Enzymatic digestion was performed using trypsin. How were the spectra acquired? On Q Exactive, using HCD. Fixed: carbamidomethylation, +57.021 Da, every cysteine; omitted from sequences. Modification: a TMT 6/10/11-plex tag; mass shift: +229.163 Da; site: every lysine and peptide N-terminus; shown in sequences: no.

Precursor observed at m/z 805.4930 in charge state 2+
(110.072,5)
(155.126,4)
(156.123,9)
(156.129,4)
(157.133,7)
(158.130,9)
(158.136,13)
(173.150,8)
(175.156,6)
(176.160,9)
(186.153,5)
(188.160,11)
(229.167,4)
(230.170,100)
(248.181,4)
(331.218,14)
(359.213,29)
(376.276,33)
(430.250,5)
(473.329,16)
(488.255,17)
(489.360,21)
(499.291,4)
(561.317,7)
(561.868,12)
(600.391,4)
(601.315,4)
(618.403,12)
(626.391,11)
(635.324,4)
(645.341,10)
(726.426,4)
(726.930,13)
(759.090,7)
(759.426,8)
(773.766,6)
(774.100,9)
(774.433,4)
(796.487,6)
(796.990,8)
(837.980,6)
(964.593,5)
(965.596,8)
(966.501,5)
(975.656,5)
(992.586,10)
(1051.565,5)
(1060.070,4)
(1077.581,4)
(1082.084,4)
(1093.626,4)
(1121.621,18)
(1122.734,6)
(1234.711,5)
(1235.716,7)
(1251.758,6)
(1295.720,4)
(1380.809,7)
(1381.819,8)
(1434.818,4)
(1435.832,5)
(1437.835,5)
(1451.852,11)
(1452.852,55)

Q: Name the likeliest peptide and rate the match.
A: EEFKELK
Assignment confidence: confident, 99%

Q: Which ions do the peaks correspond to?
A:
m/z 376.276: y1
m/z 489.360: y2
m/z 618.403: y3
m/z 975.656: y4
m/z 1122.734: y5
m/z 561.868: y5^2
m/z 626.391: y6^2
m/z 359.213: b1
m/z 488.255: b2
m/z 635.324: b3
m/z 992.586: b4
m/z 1121.621: b5
m/z 561.317: b5^2
m/z 1234.711: b6
m/z 600.391: y3-18
m/z 331.218: a1
m/z 964.593: a4
m/z 1093.626: a5
m/z 796.487: precursor-18^2
m/z 230.170: tag ion
m/z 796.990: precursor-18^2 isotope
m/z 1235.716: b6 isotope

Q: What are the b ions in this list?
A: b1, b2, b3, b4, b5 and b6.